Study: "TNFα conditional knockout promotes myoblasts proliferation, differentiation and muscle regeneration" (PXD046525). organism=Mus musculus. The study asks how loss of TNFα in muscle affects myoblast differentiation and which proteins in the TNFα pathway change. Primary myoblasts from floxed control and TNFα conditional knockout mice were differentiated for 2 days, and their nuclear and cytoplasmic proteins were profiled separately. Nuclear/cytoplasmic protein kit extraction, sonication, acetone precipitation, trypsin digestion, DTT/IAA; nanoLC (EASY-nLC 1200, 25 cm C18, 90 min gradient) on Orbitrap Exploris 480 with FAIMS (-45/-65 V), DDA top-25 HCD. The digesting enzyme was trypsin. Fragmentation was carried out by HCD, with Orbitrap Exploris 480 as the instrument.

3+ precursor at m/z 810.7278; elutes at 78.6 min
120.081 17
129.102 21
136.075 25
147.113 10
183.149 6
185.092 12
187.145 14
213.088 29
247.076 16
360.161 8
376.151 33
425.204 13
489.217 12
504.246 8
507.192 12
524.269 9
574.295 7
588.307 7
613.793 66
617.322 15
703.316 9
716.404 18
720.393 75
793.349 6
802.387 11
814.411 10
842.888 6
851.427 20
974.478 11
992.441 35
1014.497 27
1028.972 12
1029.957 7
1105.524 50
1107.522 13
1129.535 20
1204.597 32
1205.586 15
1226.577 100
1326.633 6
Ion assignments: {"y10": 1226.577, "y6": 720.393, "y10²⁺": 613.793, "b9": 1105.524, "b8": 992.441, "internal-PN(+0.98)Y": 376.151, "b10": 1204.597, "internal-PN(+0.98)": 213.088, "y8": 1014.497, "immonium Y": 136.075, "y1-H2O": 129.102, "y9": 1129.535, "y7": 851.427, "b2": 247.076, "y3": 425.204, "internal-PDYM": 507.192, "internal-PN(+0.98)-CO": 185.092, "y1": 147.113, "internal-PDYMPV": 703.316, "y4": 524.269, "b3": 360.161, "internal-KPN(+0.98)Y": 504.246, "internal-PN(+0.98)YIV": 588.307}
Top hit: MDLEKPN(+0.98)YIVPDYMPVVYDK 0.90
Modifications: deamidation on N7
Mass error: +3.3 ppm
Share of listed intensity explained: 77%
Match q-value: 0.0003
From protein: Cytoplasmic dynein 1 heavy chain 1 (Dync1h1, Q9JHU4)
Residues: 3111-3130
Order not fixed by the main ion series: M1-D2, E4-Y8, P15-V16, Y18-D19